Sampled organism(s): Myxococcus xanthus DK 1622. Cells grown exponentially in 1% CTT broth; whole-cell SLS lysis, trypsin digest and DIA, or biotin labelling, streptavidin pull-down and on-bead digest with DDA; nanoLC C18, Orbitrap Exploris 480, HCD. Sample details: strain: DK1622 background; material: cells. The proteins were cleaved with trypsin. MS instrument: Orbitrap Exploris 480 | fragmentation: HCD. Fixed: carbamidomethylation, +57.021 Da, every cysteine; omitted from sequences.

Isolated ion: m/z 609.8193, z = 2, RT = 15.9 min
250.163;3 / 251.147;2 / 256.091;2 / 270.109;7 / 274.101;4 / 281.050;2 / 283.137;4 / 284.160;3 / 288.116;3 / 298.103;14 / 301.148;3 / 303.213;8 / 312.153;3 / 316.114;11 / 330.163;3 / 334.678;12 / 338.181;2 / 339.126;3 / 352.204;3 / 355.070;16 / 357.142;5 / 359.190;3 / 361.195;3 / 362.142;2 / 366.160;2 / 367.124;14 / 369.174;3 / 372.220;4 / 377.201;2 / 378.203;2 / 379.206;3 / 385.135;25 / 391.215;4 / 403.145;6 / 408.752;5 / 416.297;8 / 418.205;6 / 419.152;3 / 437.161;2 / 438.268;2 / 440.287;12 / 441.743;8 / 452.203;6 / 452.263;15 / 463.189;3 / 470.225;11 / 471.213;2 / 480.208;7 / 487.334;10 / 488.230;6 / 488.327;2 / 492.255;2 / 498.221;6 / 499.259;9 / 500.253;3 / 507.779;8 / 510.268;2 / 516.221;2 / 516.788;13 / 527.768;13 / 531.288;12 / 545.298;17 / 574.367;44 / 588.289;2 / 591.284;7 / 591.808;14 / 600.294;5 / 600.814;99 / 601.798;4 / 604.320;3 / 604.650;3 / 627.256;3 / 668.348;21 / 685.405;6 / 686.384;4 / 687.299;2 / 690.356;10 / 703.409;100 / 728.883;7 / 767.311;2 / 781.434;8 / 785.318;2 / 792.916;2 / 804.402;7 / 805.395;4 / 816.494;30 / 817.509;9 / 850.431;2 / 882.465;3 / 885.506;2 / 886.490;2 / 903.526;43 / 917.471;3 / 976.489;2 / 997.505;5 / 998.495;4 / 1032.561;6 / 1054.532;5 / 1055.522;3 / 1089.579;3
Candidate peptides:
#1 EGESIESALKR - 99%
Modifications: none; Elemental formula: C50H87N15O20; Explained intensity: 59%; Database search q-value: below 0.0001; Protein: Small ribosomal subunit protein bS21 (rpsU, Q1D1W9); Protein's organism: Myxococcus xanthus; Residues whose order the peaks leave open: K10-R11
Labelled peaks: {"256.091": "GES-H2O internal", "274.101": "GES internal", "288.116": "a3", "298.103": "b3-H2O", "303.213": "y2", "312.153": "ESI-H2O internal", "316.114": "b3", "330.163": "ESI internal", "352.204": "y6++", "385.135": "b4-H2O", "403.145": "b4", "408.752": "y7++", "416.297": "y3", "452.263": "y8++", "487.334": "y4", "498.221": "b5-H2O", "507.779": "y9-H2O++", "516.221": "b5", "516.788": "y9++", "545.298": "y10++", "574.367": "y5", "600.814": "precursor-H2O++", "627.256": "b6-H2O", "685.405": "y6-H2O", "686.384": "y6-NH3", "703.409": "y6", "785.318": "b8-H2O", "816.494": "y7", "885.506": "y8-H2O", "886.490": "y8-NH3", "903.526": "y8", "1032.561": "y9", "1089.579": "y10"}